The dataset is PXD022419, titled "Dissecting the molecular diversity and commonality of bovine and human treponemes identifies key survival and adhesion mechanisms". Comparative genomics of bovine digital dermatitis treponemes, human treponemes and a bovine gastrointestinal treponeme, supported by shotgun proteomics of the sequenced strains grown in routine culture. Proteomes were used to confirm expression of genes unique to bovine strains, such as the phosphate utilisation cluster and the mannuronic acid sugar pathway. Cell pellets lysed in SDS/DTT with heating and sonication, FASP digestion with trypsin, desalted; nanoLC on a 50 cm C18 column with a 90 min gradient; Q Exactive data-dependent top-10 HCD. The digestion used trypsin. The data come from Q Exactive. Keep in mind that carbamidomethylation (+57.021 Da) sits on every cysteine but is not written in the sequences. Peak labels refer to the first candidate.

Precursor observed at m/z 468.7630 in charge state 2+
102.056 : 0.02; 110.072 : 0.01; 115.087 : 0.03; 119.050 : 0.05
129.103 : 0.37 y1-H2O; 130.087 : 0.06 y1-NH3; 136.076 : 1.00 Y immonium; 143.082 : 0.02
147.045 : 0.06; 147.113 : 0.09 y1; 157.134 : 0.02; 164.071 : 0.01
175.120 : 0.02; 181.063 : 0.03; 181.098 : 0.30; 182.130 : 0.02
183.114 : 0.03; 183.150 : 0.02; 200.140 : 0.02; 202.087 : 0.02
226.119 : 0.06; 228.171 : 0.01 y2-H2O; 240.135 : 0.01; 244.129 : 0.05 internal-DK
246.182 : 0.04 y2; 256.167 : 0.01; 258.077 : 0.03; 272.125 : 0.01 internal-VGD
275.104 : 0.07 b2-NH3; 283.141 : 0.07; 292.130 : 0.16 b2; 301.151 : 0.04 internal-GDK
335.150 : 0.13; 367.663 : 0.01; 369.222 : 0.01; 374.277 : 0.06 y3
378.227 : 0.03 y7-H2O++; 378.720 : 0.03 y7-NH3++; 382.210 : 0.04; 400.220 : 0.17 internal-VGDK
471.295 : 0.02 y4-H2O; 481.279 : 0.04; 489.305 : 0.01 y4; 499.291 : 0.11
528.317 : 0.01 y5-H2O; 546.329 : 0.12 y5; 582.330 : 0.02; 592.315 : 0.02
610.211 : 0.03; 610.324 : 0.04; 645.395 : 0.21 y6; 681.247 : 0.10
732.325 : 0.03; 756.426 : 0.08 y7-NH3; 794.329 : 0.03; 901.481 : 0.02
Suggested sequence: YQVGDKVK
Chance of being right: 0.99
Modifications: none
Chemical formula: C42H69N11O13
Precursor mass error: +4.1 ppm
Matched intensity: 64%
Bond coverage: 6 of 7
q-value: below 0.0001
Source protein: Cytidylate kinase (rpsA, A0A0B7GP67)
Residues: 740-747
Neutral mass: 935.511 Da
Order not shown by the fragments: Y1-Q2
Further peaks fit a co-eluting peptide: AAIACDCR [z=2] - 143.082 is b2; 175.120 is y1; 256.167 is b3; 335.150 is y2; 610.211 is y4; 681.247 is y5; 794.329 is y6